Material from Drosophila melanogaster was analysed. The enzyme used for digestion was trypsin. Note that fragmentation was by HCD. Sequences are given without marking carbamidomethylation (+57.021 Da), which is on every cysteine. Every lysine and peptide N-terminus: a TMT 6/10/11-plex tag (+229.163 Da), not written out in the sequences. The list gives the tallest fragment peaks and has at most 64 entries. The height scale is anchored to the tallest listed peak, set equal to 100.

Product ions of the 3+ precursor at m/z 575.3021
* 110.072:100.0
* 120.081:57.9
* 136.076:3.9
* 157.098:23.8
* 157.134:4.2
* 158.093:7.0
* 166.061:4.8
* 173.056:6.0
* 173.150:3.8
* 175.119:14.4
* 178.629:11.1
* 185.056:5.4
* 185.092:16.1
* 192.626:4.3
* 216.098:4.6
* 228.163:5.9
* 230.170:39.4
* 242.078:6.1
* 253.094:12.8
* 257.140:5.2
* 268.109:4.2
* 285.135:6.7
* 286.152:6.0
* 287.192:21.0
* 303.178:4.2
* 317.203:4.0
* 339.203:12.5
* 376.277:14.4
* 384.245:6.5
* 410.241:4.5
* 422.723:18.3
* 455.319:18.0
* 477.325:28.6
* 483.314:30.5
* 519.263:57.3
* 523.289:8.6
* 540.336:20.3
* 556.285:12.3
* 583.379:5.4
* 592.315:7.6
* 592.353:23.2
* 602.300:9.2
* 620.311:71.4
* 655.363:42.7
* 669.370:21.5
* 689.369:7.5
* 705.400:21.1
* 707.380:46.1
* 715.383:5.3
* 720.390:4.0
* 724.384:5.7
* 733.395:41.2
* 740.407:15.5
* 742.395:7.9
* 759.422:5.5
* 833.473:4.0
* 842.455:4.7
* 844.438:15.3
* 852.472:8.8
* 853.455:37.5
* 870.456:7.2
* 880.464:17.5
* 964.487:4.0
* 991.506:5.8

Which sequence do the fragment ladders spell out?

The 3+ precursor ion, m/z 575.3021, has neutral mass 1722.884 Da.

Stepping through the y ions from the C-terminus, beginning from water plus a proton (19.018):
y1 376.277: +357.259 = K(+229.16)
y2 477.325: +101.048 = T
y3 592.353: +115.028 = D
y4 707.380: +115.027 = D
y5 844.438: +137.058 = H
y6 991.506: +147.068 = F
Subtract the last y ion from the whole peptide (MH+): 732.39 = a gap (residues unknown)

b fragments, read from the N-terminus, starting with one proton (1.007):
b1 317.203: +316.196 = S with the terminal +229.16
b3 519.263: +202.060 = a gap that could be A + M, or D + S
b4 620.311: +101.048 = T
b5 733.395: +113.084 = L/I
b6 880.464: +147.069 = F

Partial sequence: S[gap 202.060]TLFHDDTK. L = Leu or Ile.

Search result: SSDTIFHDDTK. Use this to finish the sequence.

202.060 = SD (calculated 202.059)
The peptide's calculated mass is 1722.883 Da.

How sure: 99%
Annotation:
m/z 376.277: y1+
m/z 477.325: y2+
m/z 592.353: y3+
m/z 707.380: y4+
m/z 844.438: y5+
m/z 422.723: y5++
m/z 991.506: y6+
m/z 317.203: b1+
m/z 519.263: b3+
m/z 620.311: b4+
m/z 733.395: b5+
m/z 880.464: b6+
m/z 689.369: y4-H2O+
m/z 602.300: b4-H2O+
m/z 715.383: b5-H2O+
m/z 592.315: a4+
m/z 705.400: a5+
m/z 852.472: a6+
m/z 253.094: HD internal
m/z 257.140: FH-CO internal
m/z 285.135: FH internal
m/z 110.072: immonium H
m/z 120.081: immonium F
m/z 230.170: cleaved tag